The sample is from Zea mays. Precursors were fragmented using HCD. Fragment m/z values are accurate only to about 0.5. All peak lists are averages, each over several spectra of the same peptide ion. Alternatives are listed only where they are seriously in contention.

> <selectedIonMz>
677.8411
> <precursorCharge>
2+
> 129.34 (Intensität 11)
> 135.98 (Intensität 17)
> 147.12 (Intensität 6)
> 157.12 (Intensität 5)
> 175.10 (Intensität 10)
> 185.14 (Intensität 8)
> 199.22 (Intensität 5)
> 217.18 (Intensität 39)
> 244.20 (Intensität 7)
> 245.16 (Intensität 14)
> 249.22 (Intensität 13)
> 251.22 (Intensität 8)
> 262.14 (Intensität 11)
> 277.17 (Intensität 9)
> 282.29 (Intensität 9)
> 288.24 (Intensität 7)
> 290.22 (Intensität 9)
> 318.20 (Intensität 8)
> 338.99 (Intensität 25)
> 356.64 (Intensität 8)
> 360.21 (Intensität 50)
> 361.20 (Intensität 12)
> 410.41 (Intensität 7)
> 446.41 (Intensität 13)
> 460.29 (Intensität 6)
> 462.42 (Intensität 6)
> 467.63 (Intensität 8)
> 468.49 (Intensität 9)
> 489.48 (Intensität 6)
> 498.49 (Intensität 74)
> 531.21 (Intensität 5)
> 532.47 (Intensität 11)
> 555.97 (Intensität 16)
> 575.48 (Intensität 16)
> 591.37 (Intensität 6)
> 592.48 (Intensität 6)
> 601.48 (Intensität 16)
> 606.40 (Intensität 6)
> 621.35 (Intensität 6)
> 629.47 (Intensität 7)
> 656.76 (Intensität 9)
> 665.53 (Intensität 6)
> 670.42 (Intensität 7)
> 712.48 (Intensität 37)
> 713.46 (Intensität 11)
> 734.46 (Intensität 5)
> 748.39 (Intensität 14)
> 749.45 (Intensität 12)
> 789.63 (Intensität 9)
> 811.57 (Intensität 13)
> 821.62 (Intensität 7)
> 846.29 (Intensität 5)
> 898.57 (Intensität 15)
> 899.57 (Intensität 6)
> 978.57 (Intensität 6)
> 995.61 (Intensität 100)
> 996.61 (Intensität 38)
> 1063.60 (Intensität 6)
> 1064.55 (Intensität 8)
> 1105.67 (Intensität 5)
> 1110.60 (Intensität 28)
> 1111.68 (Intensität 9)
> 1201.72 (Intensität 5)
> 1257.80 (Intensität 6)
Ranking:
1. PFDPSVHEAISR (prob. 99%)
Mods: none
Chemical formula: C60H91N17O19
Calculated monoisotopic mass: 1353.6677 Da
Matched intensity: 62%
Residues whose order the peaks leave open: A9-I10
Peak identities: 157.12 (y1-18) | 175.10 (y1) | 217.18 (a2) | 244.20 (y2-18) | 245.16 (b2) | 262.14 (y2) | 360.21 (b3) | 361.20 (b3 iso1) | 446.41 (y4) | 489.48 (y9-18^2) | 498.49 (y9^2) | 555.97 (y10^2) | 575.48 (y5) | 629.47 (y11^2) | 712.48 (y6) | 713.46 (y6 iso1) | 811.57 (y7) | 898.57 (y8) | 899.57 (y8 iso1) | 978.57 (y9-17) | 995.61 (y9) | 996.61 (y9 iso1) | 1110.60 (y10) | 1111.68 (y10 iso1) | 1257.80 (y11)